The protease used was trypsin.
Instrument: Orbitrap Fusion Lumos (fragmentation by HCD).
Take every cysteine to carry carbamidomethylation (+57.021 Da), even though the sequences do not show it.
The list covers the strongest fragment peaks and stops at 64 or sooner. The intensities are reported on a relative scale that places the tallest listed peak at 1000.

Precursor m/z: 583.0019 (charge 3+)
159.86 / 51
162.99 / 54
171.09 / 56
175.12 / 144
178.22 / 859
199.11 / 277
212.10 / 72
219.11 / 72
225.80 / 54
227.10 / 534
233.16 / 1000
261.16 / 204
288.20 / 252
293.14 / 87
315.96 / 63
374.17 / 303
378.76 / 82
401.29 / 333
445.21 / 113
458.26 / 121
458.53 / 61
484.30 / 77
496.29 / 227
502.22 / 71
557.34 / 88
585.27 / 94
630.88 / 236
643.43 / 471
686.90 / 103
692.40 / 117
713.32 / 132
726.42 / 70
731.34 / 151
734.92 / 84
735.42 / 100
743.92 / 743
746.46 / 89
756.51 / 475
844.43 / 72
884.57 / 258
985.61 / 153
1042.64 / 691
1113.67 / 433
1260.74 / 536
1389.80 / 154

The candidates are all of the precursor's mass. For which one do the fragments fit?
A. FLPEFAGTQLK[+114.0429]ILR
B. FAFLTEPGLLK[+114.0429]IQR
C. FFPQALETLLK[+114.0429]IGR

Which one? A, FLPEFAGTQLK[+114.0429]ILR.

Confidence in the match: 0.99
Annotated peaks:
y1	175.12
y2	288.20
y3	401.29
y4	643.43
y5	756.51
y5 2+	378.76
y6	884.57
y7	985.61
y8	1042.64
y9	1113.67
y9 2+	557.34
y10	1260.74
y11	1389.80
y12 2+	743.92
y12 3+	496.29
b2	261.16
y12-H2O 2+	734.92
a2	233.16
int. PE-CO	199.11
int. FA	219.11
int. PE	227.10
int. PEF	374.17
int. PEFA	445.21
y12-H2O 2+ isotope	735.42